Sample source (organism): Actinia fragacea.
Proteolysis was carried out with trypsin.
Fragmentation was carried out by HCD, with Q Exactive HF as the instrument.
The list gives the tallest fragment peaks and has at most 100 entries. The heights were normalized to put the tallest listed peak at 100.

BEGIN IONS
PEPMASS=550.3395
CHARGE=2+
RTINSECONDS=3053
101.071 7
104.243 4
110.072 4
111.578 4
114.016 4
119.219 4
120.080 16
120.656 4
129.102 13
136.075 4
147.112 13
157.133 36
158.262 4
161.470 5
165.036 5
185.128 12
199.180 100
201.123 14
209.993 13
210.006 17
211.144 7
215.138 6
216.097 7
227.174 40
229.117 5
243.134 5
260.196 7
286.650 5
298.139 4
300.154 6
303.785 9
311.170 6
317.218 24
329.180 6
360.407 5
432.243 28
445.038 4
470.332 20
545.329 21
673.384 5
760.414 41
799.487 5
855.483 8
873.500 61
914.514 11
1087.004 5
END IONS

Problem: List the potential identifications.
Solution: LILSQLN[+0.9840]GLK (confidence 99%)

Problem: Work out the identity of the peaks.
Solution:
101.071 imm. Q
129.102 y1-H2O
147.112 y1
199.180 a2
201.123 int LS
216.097 int SQ
227.174 b2
229.117 int LN[+0.9840]
260.196 y2
311.170 int LSQ-H2O
317.218 y3
329.180 int LSQ
432.243 y4
545.329 y5
673.384 y6
760.414 y7
855.483 y8-H2O
873.500 y8

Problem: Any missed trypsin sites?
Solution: None present.